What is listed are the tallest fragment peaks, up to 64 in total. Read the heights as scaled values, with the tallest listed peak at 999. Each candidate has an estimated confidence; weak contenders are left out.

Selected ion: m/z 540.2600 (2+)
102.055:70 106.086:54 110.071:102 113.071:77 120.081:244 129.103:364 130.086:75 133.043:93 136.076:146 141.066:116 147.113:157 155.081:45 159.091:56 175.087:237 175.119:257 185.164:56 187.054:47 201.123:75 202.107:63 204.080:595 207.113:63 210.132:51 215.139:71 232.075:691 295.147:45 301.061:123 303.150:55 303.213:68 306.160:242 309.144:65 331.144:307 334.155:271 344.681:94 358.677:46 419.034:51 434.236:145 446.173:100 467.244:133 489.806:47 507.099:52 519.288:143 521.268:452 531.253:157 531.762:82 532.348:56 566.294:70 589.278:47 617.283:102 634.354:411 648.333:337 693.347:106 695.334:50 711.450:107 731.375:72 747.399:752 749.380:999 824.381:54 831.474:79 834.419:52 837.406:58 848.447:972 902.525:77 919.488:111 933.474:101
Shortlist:
1. C(cam)AVDLSSATR (confidence 99%)
Modifications: carbamidomethylation on C1
Molecular formula: C42H74N14O17S
Theoretical neutral mass: 1078.5077 Da
Mass error: -2.1 ppm
Matched intensity: 50%
Bonds covered: 7 of 9
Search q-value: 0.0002
Species: Vibrio cholerae
Peak labels: 749.380 y7, 848.447 y8, 232.075 b2, 204.080 a2, 521.268 y5, 634.354 y6, 331.144 b3, 175.119 y1, 531.253 p-H2O^2+, 434.236 y4, 919.488 y9, 446.173 b4, 133.043 a1, 201.123 int LS, 731.375 y7-H2O, 303.150 a3
Probable second peptide in the scan: FWVESEKR [z=2] - 303.213 y2, 334.155 b2, 519.288 y4, 648.333 y5, 747.399 y6, 933.474 y7

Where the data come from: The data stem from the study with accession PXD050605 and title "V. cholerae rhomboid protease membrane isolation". Source organism: Vibrio cholerae O1 biovar El Tor str. N16961. Recorded for this sample: strain: N16961; material: membrane fraction; fraction: gel band 10. Cleavage enzyme: trypsin. MS instrument: Orbitrap Fusion Lumos.